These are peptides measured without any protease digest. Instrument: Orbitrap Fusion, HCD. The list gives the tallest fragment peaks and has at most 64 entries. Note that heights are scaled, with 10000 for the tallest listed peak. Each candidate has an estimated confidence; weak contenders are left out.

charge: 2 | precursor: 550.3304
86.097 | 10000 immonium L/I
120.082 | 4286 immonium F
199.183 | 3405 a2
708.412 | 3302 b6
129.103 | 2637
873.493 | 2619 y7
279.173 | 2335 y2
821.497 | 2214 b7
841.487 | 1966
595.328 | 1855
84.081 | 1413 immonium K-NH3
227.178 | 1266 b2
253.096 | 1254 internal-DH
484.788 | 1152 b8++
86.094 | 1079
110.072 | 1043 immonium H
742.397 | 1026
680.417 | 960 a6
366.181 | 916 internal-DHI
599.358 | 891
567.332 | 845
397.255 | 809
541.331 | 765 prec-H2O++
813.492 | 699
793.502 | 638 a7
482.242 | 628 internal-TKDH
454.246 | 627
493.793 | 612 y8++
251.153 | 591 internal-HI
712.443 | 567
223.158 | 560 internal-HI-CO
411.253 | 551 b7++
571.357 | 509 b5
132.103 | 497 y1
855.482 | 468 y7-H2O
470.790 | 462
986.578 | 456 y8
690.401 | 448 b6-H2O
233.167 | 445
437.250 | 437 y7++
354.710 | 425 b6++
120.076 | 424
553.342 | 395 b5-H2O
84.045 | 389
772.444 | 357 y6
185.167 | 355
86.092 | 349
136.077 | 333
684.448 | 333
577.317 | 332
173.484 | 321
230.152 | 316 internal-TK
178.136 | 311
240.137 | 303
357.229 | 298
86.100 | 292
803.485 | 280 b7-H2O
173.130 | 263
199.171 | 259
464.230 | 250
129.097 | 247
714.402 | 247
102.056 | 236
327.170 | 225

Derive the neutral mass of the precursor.
1098.646 Da, where the mass equals 2 times (m/z − 1.00728).

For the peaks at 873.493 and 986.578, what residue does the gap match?
Taking the difference yields 113.085, in agreement with leucine or isoleucine (L/I), residue mass 113.084.

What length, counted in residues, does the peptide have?
Length: 9 residues.

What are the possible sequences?
LLTKDHIFL
ID confidence: secure, 99%